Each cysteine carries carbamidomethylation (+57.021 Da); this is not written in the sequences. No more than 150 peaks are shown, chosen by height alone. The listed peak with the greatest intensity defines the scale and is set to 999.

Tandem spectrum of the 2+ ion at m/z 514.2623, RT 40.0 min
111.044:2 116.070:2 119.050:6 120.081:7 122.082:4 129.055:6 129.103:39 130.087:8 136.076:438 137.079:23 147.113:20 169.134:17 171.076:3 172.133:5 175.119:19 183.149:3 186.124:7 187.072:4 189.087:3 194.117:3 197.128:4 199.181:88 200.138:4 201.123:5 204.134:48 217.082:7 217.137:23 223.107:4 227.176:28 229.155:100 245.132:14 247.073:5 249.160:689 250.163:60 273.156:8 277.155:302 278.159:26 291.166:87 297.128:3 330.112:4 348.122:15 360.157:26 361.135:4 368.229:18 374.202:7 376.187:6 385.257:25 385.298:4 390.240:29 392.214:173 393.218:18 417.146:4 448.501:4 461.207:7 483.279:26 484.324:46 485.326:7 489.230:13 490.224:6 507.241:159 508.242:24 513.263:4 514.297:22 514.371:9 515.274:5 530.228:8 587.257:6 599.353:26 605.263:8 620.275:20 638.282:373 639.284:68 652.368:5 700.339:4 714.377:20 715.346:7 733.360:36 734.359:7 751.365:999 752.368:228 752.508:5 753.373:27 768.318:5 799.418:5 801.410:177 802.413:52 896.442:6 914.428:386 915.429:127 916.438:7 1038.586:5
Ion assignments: 147.113 -> y(1), 204.134 -> y(2), 291.166 -> y(3), 392.214 -> y(4), 507.241 -> y(5), 638.282 -> y(6), 751.365 -> y(7), 376.187 -> y(7)^2, 914.428 -> y(8), 277.155 -> b(2), 390.240 -> b(3), 129.103 -> y(1)-H2O, 130.087 -> y(1)-NH3, 186.124 -> y(2)-H2O, 273.156 -> y(3)-H2O, 374.202 -> y(4)-H2O, 489.230 -> y(5)-H2O, 620.275 -> y(6)-H2O, 733.360 -> y(7)-H2O, 249.160 -> a(2), 171.076 -> int(TS-H2O), 189.087 -> int(TS), 217.082 -> int(DT), 217.137 -> int(LM-CO), 245.132 -> int(LM), 247.073 -> int(MD), 330.112 -> int(MDT-H2O), 348.122 -> int(MDT), 360.157 -> int(LMD), 361.135 -> int(DTSG), 461.207 -> int(LMDT), 136.076 -> Y immonium, 137.079 -> Y immonium M+1, 250.163 -> a(2) M+1, 278.159 -> b(2) M+1, 393.218 -> y(4) M+1, 508.242 -> y(5) M+1, 639.284 -> y(6) M+1, 734.359 -> y(7)-H2O M+1, 752.368 -> y(7) M+1, 753.373 -> y(7) M+2, 915.429 -> y(8) M+1, 916.438 -> y(8) M+2
Peptide call: IYLMDTSGK
Confidence: 99%
PTMs: none; Calculated mass: 1026.5056 Da; Intensity explained: 85%; Backbone bonds with an ion: 8 of 8; Protein: Replication protein A 70 kDa DNA-binding subunit (RPA1, P27694); Precursor neutral mass: 1026.510 Da; Order not shown by the fragments: none

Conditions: This one is from Homo sapiens. Tandem mass spectra were obtained by HCD.